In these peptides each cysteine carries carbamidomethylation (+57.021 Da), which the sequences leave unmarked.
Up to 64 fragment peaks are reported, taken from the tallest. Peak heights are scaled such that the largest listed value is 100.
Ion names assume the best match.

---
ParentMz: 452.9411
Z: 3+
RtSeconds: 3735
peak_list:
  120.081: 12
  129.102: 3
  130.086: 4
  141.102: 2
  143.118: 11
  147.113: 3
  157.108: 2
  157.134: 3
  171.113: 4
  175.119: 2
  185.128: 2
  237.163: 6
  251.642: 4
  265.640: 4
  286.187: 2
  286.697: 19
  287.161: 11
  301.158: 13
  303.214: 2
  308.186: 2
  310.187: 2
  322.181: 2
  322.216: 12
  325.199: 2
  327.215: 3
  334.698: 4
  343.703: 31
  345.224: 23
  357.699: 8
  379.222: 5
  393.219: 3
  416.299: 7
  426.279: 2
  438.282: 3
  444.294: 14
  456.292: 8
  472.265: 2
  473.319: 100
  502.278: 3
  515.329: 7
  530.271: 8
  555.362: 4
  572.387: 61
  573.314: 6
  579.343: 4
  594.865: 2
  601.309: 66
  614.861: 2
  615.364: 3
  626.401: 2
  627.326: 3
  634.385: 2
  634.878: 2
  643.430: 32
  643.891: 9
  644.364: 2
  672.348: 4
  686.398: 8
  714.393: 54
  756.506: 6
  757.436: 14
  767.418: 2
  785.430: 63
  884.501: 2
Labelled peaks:
147.11 y1
303.21 y2
416.30 y3
473.32 y4
237.16 y4²⁺
572.39 y5
286.70 y5²⁺
643.43 y6
322.22 y6²⁺
756.51 y7
594.87 y10²⁺
325.20 b3
472.27 b4
601.31 b5
301.16 b5²⁺
714.39 b6
357.70 b6²⁺
785.43 b7
393.22 b7²⁺
884.50 b8
129.10 y1-H2O
130.09 y1-NH3
286.19 y2-NH3
456.29 y4-NH3
555.36 y5-NH3
626.40 y6-NH3
634.39 y11-H2O²⁺
634.88 y11-NH3²⁺
767.42 b7-H2O
141.10 a2
573.31 a5
686.40 a6
757.44 a7
143.12 int AV-CO
157.13 int LA-CO
171.11 int AV
185.13 int LA
327.22 int GLR
426.28 int VGLR
530.27 int PRFE
120.08 F immonium
Plausible peptides:
- APRFELAVGLRK - very strong, 99%
PTMs: none
Formula: C62H105N19O15
Calculated monoisotopic mass: 1355.8038 Da
Precursor error: -1.7 ppm
Bonds covered: 10 of 11
Source protein: Large ribosomal subunit protein eL36 (LOC113493830, A0A7E5VHH9)
Stretches of unproven order: A1-P2

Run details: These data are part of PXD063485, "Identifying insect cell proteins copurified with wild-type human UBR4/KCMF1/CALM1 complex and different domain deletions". Sample organism: Trichoplusia ni. Proteins were proteolysed with trypsin. The instrument in this experiment was Orbitrap Exploris 480; ions were fragmented by HCD.